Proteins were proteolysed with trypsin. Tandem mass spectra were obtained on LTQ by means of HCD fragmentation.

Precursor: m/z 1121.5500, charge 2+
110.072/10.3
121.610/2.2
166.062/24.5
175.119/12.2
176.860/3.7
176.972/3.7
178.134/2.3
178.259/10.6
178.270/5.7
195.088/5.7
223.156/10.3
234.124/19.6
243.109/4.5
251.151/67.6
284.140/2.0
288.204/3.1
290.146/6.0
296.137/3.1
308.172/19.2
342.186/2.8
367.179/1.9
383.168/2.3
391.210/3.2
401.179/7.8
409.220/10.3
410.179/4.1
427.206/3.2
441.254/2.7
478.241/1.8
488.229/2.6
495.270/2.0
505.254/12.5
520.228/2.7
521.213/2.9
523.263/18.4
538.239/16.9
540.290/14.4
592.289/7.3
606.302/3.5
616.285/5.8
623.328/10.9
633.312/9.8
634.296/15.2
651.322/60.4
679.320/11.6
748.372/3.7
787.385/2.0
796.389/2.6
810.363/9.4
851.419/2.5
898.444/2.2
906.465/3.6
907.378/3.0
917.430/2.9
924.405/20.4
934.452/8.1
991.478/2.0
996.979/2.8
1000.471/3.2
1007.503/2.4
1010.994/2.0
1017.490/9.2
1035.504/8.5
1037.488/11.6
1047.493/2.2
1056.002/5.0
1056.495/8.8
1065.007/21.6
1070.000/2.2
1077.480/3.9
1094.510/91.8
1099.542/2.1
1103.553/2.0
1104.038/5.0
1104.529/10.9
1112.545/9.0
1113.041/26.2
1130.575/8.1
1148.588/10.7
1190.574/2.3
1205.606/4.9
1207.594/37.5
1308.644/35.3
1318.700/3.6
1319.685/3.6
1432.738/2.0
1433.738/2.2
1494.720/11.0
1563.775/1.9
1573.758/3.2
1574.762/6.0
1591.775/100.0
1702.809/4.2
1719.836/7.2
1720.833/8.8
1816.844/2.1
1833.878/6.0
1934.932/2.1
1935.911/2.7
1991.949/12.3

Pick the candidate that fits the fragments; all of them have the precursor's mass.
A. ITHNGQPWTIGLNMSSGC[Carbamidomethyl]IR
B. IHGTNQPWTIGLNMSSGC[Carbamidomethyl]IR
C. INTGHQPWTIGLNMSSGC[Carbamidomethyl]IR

B, peptide IHGTNQPWTIGLNMSSGC[Carbamidomethyl]IR. Ion matches (b and y): 26 for A, 32 for B and 26 for C.

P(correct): 99%
Peak identities: 110.072 [imm(H)] | 175.119 [y1] | 195.088 [int. HG] | 223.156 [a2] | 243.109 [int. NQ] | 251.151 [b2] | 284.140 [int. PW] | 288.204 [y2] | 296.137 [int. HGT] | 308.172 [b3] | 391.210 [b4-H2O] | 401.179 [int. GTNQ] | 409.220 [b4] | 410.179 [int. HGTN] | 488.229 [y4-NH3] | 495.270 [a5] | 505.254 [y4] | 523.263 [b5] | 592.289 [y5] | 623.328 [a6] | 633.312 [b6-H2O] | 634.296 [b6-NH3] | 651.322 [b6] | 679.320 [y6] | 748.372 [b7] | 787.385 [y14-H2O++] | 796.389 [y14++] | 810.363 [y7] | 851.419 [y15-H2O++] | 906.465 [a8] | 907.378 [y8-NH3] | 924.405 [y8] | 934.452 [b8] | 1007.503 [a9] | 1017.490 [b9-H2O] | 1035.504 [b9] | 1037.488 [y9] | 1056.002 [y19-H2O++] | 1056.495 [y19-NH3++] | 1065.007 [y19++] | 1077.480 [y10-NH3] | 1094.510 [y10] | 1112.545 [prec-H2O++] | 1113.041 [prec-NH3++] | 1130.575 [b10-H2O] | 1148.588 [b10] | 1190.574 [y11-NH3] | 1205.606 [b11] | 1207.594 [y11] | 1308.644 [y12] | 1318.700 [b12] | 1432.738 [b13] | 1433.738 [b13 isotope] | 1494.720 [y13] | 1563.775 [b14] | 1573.758 [y14-H2O] | 1574.762 [y14-NH3] | 1591.775 [y14] | 1702.809 [y15-NH3] | 1719.836 [y15] | 1720.833 [y15 isotope] | 1816.844 [y16-NH3] | 1833.878 [y16] | 1934.932 [y17] | 1991.949 [y18]